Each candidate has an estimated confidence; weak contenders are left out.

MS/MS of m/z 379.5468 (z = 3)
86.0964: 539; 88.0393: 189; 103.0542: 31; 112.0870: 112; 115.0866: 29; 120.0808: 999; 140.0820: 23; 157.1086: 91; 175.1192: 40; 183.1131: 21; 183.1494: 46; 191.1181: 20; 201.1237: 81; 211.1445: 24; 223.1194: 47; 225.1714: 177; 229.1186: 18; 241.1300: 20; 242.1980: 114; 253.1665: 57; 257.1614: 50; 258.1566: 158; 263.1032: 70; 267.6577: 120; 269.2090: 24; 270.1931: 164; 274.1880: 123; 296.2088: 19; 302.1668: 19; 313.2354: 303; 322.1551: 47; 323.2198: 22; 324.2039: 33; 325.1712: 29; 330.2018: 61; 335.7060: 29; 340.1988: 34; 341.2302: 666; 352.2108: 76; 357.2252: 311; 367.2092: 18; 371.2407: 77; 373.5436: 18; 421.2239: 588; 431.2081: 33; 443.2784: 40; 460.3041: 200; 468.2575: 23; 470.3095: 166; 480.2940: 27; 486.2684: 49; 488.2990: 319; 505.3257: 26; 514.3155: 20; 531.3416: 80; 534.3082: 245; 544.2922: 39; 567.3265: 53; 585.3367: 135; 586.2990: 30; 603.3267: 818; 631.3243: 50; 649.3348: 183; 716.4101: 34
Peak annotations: 86.0964 Imm-L/I | 88.0393 Imm-D | 112.0870 Imm-R-NH3 | 120.0808 Imm-F | 201.1237 int(DI-CO) | 229.1186 int(DI) | 242.1980 a2 | 253.1665 b2-NH3 | 257.1614 y2-NH3 | 263.1032 int(FD) | 267.6577 y4(2+) | 270.1931 b2 | 274.1880 y2 | 302.1668 b5(2+) | 313.2354 a3 | 323.2198 b3-H2O | 324.2039 b3-NH3 | 325.1712 y5(2+) | 341.2302 b3 | 357.2252 y3-CH4SO | 373.5436 prec-H2O(3+) | 421.2239 y3 | 460.3041 a4 | 470.3095 y4-CH4SO | 488.2990 b4 | 534.3082 y4 | 585.3367 y5-CH4SO | 586.2990 b5-NH3 | 603.3267 b5 | 631.3243 y5-H2O | 649.3348 y5 | 716.4101 b6
Candidates:
  RLAFDIM[+15.9949]RV 99%
PTMs: oxidation on M7
Elemental formula: C50H85N15O13S
Mass error: +1.2 ppm
Intensity explained: 82%
Protein: Histone-lysine N-methyltransferase SMYD3 (SMYD3, Q9H7B4)
Protein positions: 394-402
Organism: Homo sapiens
Precursor neutral mass: 1135.619 Da

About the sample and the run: Biological source: Homo sapiens. Conditions of this sample: run type: fraction series; strain: SK-N-MC expressing HLA-A*02:01; material: cells; health: Ewing sarcoma; treatment: interferon gamma; dose: 100 IU/mL; time: 24 h; extract: HLA class I peptides (bb7.2 immunoprecipitation); fraction: 1. No protease was added before measurement. Acquired on Orbitrap Fusion with HCD.